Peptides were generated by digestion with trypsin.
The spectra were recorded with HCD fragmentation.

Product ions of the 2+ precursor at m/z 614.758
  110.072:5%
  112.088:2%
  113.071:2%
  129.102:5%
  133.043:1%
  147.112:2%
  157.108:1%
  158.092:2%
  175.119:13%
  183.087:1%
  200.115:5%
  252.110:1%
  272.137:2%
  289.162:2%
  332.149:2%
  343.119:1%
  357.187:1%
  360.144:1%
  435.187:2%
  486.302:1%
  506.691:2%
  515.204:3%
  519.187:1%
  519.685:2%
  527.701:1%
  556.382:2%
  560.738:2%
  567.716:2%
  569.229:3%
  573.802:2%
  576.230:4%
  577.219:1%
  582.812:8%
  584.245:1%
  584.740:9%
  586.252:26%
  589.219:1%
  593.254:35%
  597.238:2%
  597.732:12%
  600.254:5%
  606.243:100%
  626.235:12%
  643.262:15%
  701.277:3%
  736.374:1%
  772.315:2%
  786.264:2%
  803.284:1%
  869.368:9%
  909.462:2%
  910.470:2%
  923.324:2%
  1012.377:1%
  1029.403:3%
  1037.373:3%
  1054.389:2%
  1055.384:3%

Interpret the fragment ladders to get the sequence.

Precursor: m/z 614.758; charge: 2+; neutral mass: 1227.501 Da.

The y ions, taken from the C-terminus, build up from water plus a proton (19.018):
y1 175.119: +156.101 = R
y2 289.162: +114.043 = N
y4 586.252: +297.090 = a mass that would fit C(+57.02) + H
y5 701.277: +115.025 = D
y6 772.315: +71.038 = A
y7 869.368: +97.053 = P
y8 1029.403: +160.035 = C(+57.02)
Beyond the last y ion, up to the whole peptide (MH+): 199.11 = a mass that would fit A + Q

b series from the N-terminal end, starting value H+ (1.007):
b 200.115: +199.108 = a mass that would fit A + Q
b 360.144: +160.029 = C(+57.02)
b 643.262: +283.118 = a mass that would fit P + W
b 1054.389: +411.127 = a gap of unknown composition
Last b ion to MH+ minus water: 156.11 = R

From these steps alone: {199.108}C(+57.02)PAD{297.090}NR.

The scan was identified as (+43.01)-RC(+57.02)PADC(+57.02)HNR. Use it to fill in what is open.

199.108 = (+43.01)-R (calculated 199.107)
297.090 = C(+57.02)H (calculated 297.090)
Total: 1227.499 Da calculated, 1227.501 Da from the precursor.

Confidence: 0.99
Assigned peaks:
- immonium H, 110.072
- immonium R-NH3, 112.088
- immonium C(cam), 133.043
- y1-H2O, 157.108
- y1-NH3, 158.092
- y1, 175.119
- b1, 200.115
- internal HN, 252.110
- y2-NH3, 272.137
- y2, 289.162
- a2, 332.149
- b2-NH3, 343.119
- b2, 360.144
- y7^2+, 435.187
- y8-NH3^2+, 506.691
- y8^2+, 515.204
- b8-NH3^2+, 519.187
- b8-NH3^2+ M+1, 519.685
- b8^2+, 527.701
- y4-NH3, 569.229
- y4, 586.252
- p-NH3^2+, 606.243
- b5-NH3, 626.235
- b5, 643.262
- y5, 701.277
- y6, 772.315
- b6-NH3, 786.264
- y7, 869.368
- b7-NH3, 923.324
- y8-NH3, 1012.377
- y8, 1029.403
- b8-NH3, 1037.373
- b8, 1054.389
- b8 M+1, 1055.384